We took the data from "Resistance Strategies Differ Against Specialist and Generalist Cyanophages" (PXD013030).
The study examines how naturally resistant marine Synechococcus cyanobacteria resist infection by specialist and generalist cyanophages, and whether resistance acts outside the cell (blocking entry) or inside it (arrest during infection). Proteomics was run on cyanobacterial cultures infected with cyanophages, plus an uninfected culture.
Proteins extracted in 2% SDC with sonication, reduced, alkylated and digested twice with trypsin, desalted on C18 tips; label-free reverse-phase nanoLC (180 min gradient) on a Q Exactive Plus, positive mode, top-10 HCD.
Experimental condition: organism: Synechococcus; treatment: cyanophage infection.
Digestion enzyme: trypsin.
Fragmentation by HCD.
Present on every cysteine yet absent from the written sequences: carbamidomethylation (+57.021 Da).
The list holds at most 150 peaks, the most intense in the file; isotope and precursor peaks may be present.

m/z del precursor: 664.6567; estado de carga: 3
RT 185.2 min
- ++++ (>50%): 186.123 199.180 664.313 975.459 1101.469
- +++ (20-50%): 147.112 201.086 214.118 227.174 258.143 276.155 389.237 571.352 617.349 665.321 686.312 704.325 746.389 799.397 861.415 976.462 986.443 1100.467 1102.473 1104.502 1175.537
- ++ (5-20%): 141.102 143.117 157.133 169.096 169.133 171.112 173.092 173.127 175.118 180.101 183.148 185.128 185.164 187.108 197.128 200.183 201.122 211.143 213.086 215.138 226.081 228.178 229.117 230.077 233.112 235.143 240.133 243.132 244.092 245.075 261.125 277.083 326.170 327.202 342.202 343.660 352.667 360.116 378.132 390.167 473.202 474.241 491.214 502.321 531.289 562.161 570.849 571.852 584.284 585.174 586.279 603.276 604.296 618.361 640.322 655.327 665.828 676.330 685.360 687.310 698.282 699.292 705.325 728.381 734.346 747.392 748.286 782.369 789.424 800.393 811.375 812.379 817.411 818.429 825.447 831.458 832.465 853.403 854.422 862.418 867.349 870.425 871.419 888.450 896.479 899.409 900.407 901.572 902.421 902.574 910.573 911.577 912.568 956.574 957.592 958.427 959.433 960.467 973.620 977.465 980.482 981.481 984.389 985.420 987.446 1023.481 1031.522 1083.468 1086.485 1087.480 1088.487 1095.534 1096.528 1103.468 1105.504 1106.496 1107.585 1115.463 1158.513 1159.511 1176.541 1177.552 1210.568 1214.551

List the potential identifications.
NVLM[Oxidation]ETIAENDEDLIEK, high

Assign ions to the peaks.
147.112 y1, 157.133 internal IA-CO, 173.092 internal AE-CO, 185.128 internal IA, 186.123 a2, 197.128 internal TI-H2O, 199.180 internal LI-CO, 200.183 internal LI-CO isotope, 201.086 internal AE, 201.122 internal DL-CO, 214.118 b2, 215.138 internal TI, 226.081 internal EN-H2O, 227.174 internal LI, 228.178 internal LI isotope, 229.117 internal DL, 230.077 internal ND, 243.132 internal IE, 244.092 internal EN, 245.075 internal DE, 258.143 y2-H2O, 261.125 internal LM[Oxidation], 276.155 y2, 277.083 internal M[Oxidation]E, 327.202 b3, 342.202 internal DLI, 378.132 internal M[Oxidation]ET, 389.237 y3, 390.167 internal LM[Oxidation]E, 474.241 b4, 491.214 internal LM[Oxidation]ET, 502.321 y4, 603.276 b5, 617.349 y5, 676.330 a6, 686.312 b6-H2O, 687.310 b6-H2O isotope, 704.325 b6, 705.325 b6 isotope, 728.381 y6-H2O, 746.389 y6, 747.392 y6 isotope, 799.397 b7-H2O, 817.411 b7, 861.415 y7, 862.418 y7 isotope, 871.419 b8-NH3, 888.450 b8, 958.427 y8-NH3, 959.433 y8-NH3 isotope, 975.459 y8, 976.462 y8 isotope, 977.465 y8 2nd isotope, 1086.485 y9-H2O, 1087.480 y9-NH3, 1088.487 y9-NH3 isotope, 1104.502 y9, 1105.504 y9 isotope, 1158.513 y10-NH3, 1159.511 y10-NH3 isotope, 1175.537 y10, 1176.541 y10 isotope, 1177.552 y10 2nd isotope

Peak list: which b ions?
b2, b3, b4, b5, b6, b7 and b8.

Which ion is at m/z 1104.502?
The signal at m/z 1104.502 corresponds to y9, namely the last 9 residues (ENDEDLIEK), charge 1+.

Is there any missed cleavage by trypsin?
None were missed.